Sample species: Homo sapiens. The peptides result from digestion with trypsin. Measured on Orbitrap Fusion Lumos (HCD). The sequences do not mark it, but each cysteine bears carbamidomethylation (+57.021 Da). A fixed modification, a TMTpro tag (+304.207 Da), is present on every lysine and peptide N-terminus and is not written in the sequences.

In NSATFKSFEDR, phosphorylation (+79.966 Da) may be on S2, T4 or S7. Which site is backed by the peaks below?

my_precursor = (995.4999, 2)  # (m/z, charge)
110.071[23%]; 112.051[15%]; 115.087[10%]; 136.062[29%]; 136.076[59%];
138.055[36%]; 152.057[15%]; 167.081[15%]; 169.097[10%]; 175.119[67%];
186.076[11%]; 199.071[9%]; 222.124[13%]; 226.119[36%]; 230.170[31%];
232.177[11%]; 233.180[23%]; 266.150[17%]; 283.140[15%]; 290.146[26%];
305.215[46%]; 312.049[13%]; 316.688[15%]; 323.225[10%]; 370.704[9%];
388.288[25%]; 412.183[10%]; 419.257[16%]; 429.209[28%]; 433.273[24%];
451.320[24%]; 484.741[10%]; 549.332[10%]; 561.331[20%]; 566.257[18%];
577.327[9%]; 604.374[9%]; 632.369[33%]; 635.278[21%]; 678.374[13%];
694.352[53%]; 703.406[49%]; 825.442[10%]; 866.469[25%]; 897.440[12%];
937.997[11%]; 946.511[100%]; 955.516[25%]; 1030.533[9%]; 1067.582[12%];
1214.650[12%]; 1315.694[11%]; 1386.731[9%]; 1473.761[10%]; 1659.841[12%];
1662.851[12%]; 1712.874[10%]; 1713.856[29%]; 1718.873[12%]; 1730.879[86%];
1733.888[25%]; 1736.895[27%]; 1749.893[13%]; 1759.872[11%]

Modified at S7: NSATFKS(ph)FEDR. b4 at 678.374 and b5 at 825.442 can be matched with the modification on S7, but not with it on T4. b3 at 577.327, b4 at 678.374 and b5 at 825.442 can be matched with the modification on S7, but not with it on S2.

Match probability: 99%
Assigned peaks:
ion	m/z
y1	175.119
y2	290.146
whole tag	305.215
b1	419.257
a3	549.332
y4	566.257
b3	577.327
y5-H3PO4	635.278
b4	678.374
b5	825.442
parent-H3PO4++	946.511
y6-H3PO4	1067.582
y7-H3PO4	1214.650
y8-H3PO4	1315.694
y9-H3PO4	1386.731
y10-H3PO4	1473.761